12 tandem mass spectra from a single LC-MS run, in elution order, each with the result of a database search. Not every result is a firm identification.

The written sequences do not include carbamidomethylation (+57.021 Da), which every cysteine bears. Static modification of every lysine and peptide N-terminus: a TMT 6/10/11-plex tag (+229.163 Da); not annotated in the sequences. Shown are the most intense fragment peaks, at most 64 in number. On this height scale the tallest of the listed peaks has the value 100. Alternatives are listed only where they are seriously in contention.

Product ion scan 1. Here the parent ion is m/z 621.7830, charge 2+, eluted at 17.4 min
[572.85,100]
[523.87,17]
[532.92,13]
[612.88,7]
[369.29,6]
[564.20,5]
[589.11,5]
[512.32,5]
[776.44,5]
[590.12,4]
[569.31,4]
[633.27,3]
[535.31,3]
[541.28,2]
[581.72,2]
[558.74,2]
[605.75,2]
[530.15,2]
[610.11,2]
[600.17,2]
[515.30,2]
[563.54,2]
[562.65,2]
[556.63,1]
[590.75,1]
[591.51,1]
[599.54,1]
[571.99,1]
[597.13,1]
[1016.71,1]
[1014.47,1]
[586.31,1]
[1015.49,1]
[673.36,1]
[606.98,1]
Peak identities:
  369.29 y3 +PPR
  633.27 y5 +PS[Phospho]
  535.31 y5-H3PO4
  512.32 b3-H3PO4
  776.44 b5-H3PO4
  572.85 p-H3PO4^2
  612.88 p-H2O^2
Proposed peptides:
- RGS[Phospho]PS[Phospho]PPR: probable
Modifications: phosphorylation on S3 and phosphorylation on S5
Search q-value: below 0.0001
Source protein: Zinc finger protein 318 (Znf318, Q99PP2)
Observed mass: 1241.551 Da

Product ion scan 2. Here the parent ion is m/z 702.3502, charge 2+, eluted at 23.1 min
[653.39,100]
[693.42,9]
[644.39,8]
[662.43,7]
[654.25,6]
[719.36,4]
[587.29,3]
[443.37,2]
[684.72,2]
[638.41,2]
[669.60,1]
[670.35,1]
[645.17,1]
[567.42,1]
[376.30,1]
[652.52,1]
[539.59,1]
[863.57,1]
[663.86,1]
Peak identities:
  662.43 y5
  719.36 y6 +G
  443.37 b3-H3PO4
  587.29 b5-H3PO4
  653.39 p-H3PO4^2
  693.42 p-H2O^2
Proposed peptides:
- S[Phospho]GSGSGGASAK: possible
- SGS[Phospho]GSGGASAK: possible
The doubt is over which residue is modified.
Source protein: Serine/threonine-protein kinase WNK1 (Wnk1, P83741)
Position in protein: 181-191
Observed mass: 1402.686 Da

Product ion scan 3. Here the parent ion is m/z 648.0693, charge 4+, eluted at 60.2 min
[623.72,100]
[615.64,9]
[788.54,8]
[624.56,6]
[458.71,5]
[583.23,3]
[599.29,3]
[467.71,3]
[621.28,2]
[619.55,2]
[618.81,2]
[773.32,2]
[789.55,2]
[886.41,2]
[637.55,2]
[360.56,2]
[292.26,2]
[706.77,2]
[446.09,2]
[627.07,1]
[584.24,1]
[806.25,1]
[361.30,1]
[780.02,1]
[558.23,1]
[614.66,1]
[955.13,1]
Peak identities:
  583.23 y5
  467.71 b7^2
  788.54 b14-H3PO4^2
  623.72 p-H3PO4^4
  584.24 y5 M+1
Proposed peptides:
- LSYAGGRPPSYAGS[Phospho]PVHHAAER: possible
- LSYAGGRPPS[Phospho]YAGSPVHHAAER: unlikely
The doubt is over which residue is modified.
Source protein: SRC kinase signaling inhibitor 1 (Srcin1, Q9QWI6)
Position in protein: 398-419
Observed mass: 2588.248 Da

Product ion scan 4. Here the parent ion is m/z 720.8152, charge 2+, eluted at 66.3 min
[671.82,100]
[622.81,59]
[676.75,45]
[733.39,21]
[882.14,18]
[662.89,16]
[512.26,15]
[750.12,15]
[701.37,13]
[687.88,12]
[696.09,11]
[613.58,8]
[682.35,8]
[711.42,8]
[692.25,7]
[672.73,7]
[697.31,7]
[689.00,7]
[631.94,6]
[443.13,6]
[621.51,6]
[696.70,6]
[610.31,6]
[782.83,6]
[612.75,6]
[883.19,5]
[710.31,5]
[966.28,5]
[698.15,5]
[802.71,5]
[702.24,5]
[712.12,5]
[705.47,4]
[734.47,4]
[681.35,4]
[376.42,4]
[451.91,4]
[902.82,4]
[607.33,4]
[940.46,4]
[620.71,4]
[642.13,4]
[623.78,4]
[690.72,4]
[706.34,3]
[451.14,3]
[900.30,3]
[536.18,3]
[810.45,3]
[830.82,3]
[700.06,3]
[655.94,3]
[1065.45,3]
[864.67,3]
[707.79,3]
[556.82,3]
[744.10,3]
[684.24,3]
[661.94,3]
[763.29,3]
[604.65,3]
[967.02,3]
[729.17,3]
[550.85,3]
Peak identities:
  376.42 y1 +K
  733.39 y4 +PEM
  1065.45 b7
  443.13 b3-H3PO4
  610.31 b4-H3PO4
  671.82 p-H3PO4^2
  734.47 y4 M+1
Proposed peptides:
- S[Phospho]GSS[Phospho]PEMK: possible
- SGS[Phospho]S[Phospho]PEMK: unlikely
The doubt is over which residue is modified.
Source protein: Serine/arginine repetitive matrix protein 2 (Srrm2, Q8BTI8)
Position in protein: 1554-1561
Observed mass: 1439.616 Da

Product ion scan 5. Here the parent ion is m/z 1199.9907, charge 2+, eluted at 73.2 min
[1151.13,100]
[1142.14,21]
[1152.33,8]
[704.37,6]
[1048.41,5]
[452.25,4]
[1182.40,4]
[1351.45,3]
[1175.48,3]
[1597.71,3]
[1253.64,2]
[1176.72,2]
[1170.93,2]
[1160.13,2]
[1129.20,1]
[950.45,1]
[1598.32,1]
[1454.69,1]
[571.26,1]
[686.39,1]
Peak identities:
  452.25 y4
  704.37 y6 +HD
  1048.41 y9 +TQD
  1351.45 b9
  686.39 y6-H2O
  571.26 b4-H3PO4
  1253.64 b9-H3PO4
  1597.71 b12-H3PO4
  1151.13 p-H3PO4^2
Proposed peptides:
- SQGS[Phospho]FEYQDTQDHDYGGR: possible
- S[Phospho]QGSFEYQDTQDHDYGGR: possible
The doubt is over which residue is modified.
Source protein: Protein bassoon (Bsn, O88737)
Position in protein: 1233-1250
Observed mass: 2397.967 Da

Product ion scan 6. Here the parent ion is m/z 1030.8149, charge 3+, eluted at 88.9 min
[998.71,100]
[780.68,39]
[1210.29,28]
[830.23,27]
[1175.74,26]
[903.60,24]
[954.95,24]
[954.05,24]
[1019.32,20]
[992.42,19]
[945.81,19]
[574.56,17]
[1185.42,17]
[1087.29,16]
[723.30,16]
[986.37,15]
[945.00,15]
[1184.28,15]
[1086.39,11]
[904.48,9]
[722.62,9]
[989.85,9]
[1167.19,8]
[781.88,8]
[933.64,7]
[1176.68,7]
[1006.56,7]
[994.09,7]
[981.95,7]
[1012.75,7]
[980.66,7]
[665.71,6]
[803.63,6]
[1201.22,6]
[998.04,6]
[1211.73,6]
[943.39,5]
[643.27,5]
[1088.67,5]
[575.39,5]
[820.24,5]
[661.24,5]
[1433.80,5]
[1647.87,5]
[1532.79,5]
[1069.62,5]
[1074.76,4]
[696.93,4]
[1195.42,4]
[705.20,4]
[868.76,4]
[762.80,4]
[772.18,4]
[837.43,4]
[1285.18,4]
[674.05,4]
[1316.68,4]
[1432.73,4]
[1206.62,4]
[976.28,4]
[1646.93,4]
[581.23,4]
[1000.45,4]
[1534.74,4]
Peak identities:
  943.39 y8
  1087.29 y10 +GS
  1184.28 y11 +P
  722.62 b10^2
  780.68 b11^2 +D
  830.23 b12^2 +V
  903.60 b13^2 +F
  954.05 b14^2 +T
  1175.74 b19^2
  1086.39 y11-H3PO4
  945.00 b14-H2O^2
  1210.29 b20-H3PO4^2
Proposed peptides:
- SKEPSSPGTDDVFTPGSSDS[Phospho]PSSQR: likely
- SKEPSSPGTDDVFTPGSS[Phospho]DSPSSQR: unlikely
The doubt is over which residue is modified.
Source protein: Sodium/hydrogen exchanger 1 (Slc9a1, Q61165)
Position in protein: 771-795
Observed mass: 3089.423 Da

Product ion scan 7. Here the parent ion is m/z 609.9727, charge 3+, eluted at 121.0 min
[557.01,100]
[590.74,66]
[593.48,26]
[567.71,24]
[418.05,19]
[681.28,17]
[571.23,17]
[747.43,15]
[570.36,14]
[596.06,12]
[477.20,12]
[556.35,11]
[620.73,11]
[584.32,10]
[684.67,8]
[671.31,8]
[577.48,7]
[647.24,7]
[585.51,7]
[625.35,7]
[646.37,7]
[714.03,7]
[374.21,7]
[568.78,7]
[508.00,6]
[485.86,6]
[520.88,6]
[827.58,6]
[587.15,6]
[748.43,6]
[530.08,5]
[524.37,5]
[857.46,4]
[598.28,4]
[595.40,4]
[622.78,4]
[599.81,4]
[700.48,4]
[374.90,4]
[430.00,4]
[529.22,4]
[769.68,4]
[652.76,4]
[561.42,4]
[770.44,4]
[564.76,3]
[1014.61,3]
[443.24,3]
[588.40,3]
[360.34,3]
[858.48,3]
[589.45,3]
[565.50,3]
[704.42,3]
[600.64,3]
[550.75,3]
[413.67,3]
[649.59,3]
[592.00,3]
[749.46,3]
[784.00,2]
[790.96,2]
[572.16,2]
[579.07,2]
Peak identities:
  584.32 y4
  671.31 y5 +S
  857.46 y7 +SV
  587.15 b3 +NEN
  570.36 b3-NH3 or b9-H2O^2
Proposed peptides:
- NENVATLSVSS[Phospho]LER: likely
- NENVATLSVS[Phospho]SLER: unlikely
The doubt is over which residue is modified.
Source protein: Adhesion G protein-coupled receptor B1 (Adgrb1, Q3UHD1)
Position in protein: 1457-1470
Observed mass: 1826.896 Da

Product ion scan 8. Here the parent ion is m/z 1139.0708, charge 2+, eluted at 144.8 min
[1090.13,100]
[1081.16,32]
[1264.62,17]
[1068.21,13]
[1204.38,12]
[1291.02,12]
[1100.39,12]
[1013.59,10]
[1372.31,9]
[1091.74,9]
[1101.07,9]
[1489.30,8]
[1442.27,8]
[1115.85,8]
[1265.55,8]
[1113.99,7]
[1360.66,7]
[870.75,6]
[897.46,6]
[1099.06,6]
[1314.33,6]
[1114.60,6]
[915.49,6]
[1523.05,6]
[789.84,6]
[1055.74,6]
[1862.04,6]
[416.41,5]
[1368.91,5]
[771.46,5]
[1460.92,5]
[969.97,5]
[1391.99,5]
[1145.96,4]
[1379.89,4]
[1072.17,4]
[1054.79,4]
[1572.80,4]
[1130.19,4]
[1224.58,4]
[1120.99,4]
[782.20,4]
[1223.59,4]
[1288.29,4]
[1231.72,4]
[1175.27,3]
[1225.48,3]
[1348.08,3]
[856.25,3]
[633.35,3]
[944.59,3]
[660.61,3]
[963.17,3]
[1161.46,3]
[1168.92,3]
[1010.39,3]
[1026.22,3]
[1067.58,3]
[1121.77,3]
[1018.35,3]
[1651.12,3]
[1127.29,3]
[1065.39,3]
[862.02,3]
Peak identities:
  416.41 y4
  1264.62 y14
  1379.89 y15 +D
  1013.59 b7
  1223.59 b9 +PL
  1862.04 b17
  915.49 b7-H3PO4
  1090.13 p-H3PO4^2
  1130.19 p-H2O^2
  1265.55 y14 M+1
Proposed peptides:
- LEASTS[Phospho]DPLPAGGGSVLPGSR: possible
- LEAS[Phospho]TSDPLPAGGGSVLPGSR: unlikely
- LEAST[Phospho]SDPLPAGGGSVLPGSR: unlikely
The doubt is over which residue is modified.
Source protein: PH and SEC7 domain-containing protein 1 (Psd, Q5DTT2)
Position in protein: 151-171
Observed mass: 2276.127 Da

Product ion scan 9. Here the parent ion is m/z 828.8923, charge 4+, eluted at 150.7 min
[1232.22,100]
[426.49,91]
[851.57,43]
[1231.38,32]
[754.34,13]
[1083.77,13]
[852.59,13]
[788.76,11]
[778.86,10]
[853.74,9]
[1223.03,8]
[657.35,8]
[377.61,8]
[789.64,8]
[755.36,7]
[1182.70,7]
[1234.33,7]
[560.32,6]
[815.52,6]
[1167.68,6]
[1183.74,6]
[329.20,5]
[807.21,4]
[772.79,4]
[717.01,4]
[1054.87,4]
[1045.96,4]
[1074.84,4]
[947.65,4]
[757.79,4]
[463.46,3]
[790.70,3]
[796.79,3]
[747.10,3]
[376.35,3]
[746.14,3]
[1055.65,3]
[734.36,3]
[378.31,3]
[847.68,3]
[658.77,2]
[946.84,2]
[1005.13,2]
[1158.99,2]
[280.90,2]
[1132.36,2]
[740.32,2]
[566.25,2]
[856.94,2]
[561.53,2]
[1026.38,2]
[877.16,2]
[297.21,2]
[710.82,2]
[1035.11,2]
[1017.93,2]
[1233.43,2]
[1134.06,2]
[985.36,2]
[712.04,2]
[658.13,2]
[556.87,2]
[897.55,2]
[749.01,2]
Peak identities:
  376.35 y1 +K
  463.46 y2 +S
  560.32 y3 +P
  657.35 y4 +P
  329.20 y4^2
  754.34 y5 +P
  377.61 y5^2
  851.57 y6 +P
  426.49 y6^2
  710.82 y12^2
  734.36 b10^2
  1054.87 b15^2
  1083.77 b16^2 +G
  1167.68 b18^2 +PA
  1182.70 b19-H3PO4^2
  1231.38 b19^2 or b20-H3PO4^2
  755.36 y5 M+1
  852.59 y6 M+1
Proposed peptides:
- FPVREDLS[Phospho]DVT[Phospho]DEDTGPAQPPPPSK: probable
- FPVREDLS[Phospho]DVTDEDT[Phospho]GPAQPPPPSK: unlikely
The doubt is over which residue is modified.
Modifications: phosphorylation on S8 and phosphorylation on T11
Source protein: Rab-like protein 6 (Rabl6, Q5U3K5)
Position in protein: 587-611
Observed mass: 3311.540 Da

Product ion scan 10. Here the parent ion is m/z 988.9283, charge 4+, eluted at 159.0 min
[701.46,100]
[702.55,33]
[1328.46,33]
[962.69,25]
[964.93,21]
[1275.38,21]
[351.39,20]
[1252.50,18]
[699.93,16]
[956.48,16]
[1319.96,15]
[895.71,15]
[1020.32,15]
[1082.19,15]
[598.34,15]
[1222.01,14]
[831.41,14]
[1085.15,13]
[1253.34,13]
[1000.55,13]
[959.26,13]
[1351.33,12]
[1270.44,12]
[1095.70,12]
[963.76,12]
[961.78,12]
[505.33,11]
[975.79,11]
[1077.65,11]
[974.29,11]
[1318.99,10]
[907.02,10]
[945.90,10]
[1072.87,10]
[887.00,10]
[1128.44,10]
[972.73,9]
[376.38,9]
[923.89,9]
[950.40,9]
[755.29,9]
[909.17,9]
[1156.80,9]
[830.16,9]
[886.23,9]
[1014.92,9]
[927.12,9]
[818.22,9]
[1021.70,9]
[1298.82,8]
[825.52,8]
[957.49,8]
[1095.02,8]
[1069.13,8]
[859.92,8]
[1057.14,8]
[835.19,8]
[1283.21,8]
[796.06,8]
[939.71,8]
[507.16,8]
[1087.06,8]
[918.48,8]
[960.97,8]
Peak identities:
  376.38 y1 +K
  505.33 y2 +E
  701.46 y4 +PV
  351.39 y4^2
  1298.82 y9
  909.17 y13^2
  1095.02 y17^2
  1351.33 y21^2
  1252.50 b10
  975.79 b16^2
  1069.13 b18^2 +GE
  1328.46 b22^2
  927.12 b16-H3PO4^2
  1318.99 b22-H2O^2
  702.55 y4 M+1
  1253.34 b10 M+1
Proposed peptides:
- GSAES[Phospho]PDEGITT[Phospho]TEGEGECEQTPEELEPVEK: unlikely
- GSAES[Phospho]PDEGIT[Phospho]TTEGEGECEQTPEELEPVEK: unlikely
- GSAES[Phospho]PDEGITTT[Phospho]EGEGECEQTPEELEPVEK: unlikely
- GS[Phospho]AES[Phospho]PDEGITTTEGEGECEQTPEELEPVEK: unlikely
The doubt is over which residue is modified.
Observed mass: 3951.684 Da

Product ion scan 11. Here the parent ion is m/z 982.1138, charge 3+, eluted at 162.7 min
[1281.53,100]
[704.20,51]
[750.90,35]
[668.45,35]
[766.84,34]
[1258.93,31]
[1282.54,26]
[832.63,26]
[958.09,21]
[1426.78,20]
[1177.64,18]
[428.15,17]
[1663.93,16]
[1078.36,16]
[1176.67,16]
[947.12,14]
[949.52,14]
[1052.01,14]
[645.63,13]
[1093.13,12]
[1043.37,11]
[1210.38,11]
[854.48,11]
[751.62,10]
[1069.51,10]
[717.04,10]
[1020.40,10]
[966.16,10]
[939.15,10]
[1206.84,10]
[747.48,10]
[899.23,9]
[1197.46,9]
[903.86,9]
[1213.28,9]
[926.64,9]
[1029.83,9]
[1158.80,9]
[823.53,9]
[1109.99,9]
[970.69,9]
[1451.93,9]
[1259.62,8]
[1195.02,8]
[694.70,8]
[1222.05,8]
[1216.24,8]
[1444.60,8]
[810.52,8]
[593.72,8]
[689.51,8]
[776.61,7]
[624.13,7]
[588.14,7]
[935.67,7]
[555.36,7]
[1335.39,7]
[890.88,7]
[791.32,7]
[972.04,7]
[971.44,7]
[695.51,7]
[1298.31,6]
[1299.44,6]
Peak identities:
  428.15 y5
  588.14 y6 +C
  1069.51 y10
  1281.53 y12 +PD
  1078.36 b8
  704.20 b11^2 +QEA
  747.48 b12^2 +S
  1663.93 b14 +GL
  832.63 b14^2
  766.84 b13-H2O^2
  823.53 b14-H2O^2
  1210.38 b21-H3PO4^2
  1258.93 b21^2 or b22-H3PO4^2
  1282.54 y12 M+1
Proposed peptides:
- VDLAGS[Phospho]PEQEASGLPDPQQQCPPGAS: probable
Modifications: phosphorylation on S6
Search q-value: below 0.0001
Source protein: G-protein-signaling modulator 1 (Gpsm1, Q6IR34)
Position in protein: 648-673
Observed mass: 2943.320 Da

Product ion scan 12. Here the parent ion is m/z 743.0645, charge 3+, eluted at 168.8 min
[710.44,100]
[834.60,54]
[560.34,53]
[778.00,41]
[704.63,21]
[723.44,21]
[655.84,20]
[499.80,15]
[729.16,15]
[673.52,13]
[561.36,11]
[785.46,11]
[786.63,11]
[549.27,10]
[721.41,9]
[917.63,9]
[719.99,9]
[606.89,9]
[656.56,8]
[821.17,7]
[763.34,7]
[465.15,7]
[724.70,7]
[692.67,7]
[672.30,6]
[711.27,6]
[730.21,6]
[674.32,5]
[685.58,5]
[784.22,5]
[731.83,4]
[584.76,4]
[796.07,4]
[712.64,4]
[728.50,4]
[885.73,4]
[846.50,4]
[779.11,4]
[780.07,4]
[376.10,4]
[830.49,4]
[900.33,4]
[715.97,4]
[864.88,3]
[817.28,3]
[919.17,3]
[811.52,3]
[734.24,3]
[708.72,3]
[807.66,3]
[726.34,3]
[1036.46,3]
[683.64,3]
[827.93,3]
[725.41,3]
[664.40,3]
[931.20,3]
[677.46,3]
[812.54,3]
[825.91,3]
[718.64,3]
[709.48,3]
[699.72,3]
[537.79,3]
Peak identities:
  560.34 y3 +PSK
  673.52 y4 +L
  917.63 y6 +ML
  655.84 b9^2
  721.41 b10^2 +M
  778.00 b11^2 +L
  834.60 b12^2 +L
  499.80 b7-H3PO4^2
  606.89 b9-H3PO4^2
  729.16 b11-H3PO4^2
  785.46 b12-H3PO4^2
  710.44 p-H3PO4^3
  561.36 y3 M+1
Proposed peptides:
- SLDRLDS[Phospho]VDMLLPSK: probable
Modifications: phosphorylation on S7
Source protein: Disks large-associated protein 4 (Dlgap4, B1AZP2)
Position in protein: 415-429
Observed mass: 2226.172 Da

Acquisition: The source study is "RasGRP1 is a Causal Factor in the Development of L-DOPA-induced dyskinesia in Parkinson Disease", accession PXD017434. Sample: Mus musculus. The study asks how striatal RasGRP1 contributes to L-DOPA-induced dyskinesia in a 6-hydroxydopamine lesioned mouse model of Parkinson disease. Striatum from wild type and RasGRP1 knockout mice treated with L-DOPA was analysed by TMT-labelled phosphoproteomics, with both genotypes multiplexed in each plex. The sample: material: striatum; treatment: L-DOPA; extract: phosphopeptide enrichment (Fe-NTA). Protease used: trypsin. The fragmentation method was CID, and the measurements were made on Orbitrap Fusion. MS2 resolution: low (0.5 m/z tolerance).